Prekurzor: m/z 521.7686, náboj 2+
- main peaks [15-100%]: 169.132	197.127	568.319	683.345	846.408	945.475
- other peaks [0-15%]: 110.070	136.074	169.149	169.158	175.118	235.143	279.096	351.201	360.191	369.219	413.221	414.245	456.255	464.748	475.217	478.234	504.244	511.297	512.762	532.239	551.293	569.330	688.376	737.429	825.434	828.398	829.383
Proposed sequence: PVYDGPPAAR (0.99)
Elemental formula: C47H71N13O14; Monoisotopic mass: 1041.5243 Da; Error: -1.6 ppm; Share of listed intensity explained: 95%; Cleavages seen: 7 of 9
Peak annotations: 175.118 y1 +R | 414.245 y4 +PAA | 511.297 y5 +P | 568.319 y6 +G | 683.345 y7 +D | 846.408 y8 +Y | 945.475 y9 +V | 197.127 b2 +PV | 360.191 b3 +Y | 475.217 b4 +D | 532.239 b5 +G | 551.293 y6-NH3 | 828.398 y8-H2O | 829.383 y8-NH3 | 169.132 a2 | 504.244 a5 | 512.762 p-H2O(2+) | 279.096 internal-YD | 136.074 imm Y

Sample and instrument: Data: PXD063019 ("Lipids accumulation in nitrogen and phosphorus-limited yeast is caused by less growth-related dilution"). The study's record names Yarrowia lipolytica and Rhodotorula toruloides. The digesting enzyme was trypsin. Spectra were acquired by HCD fragmentation.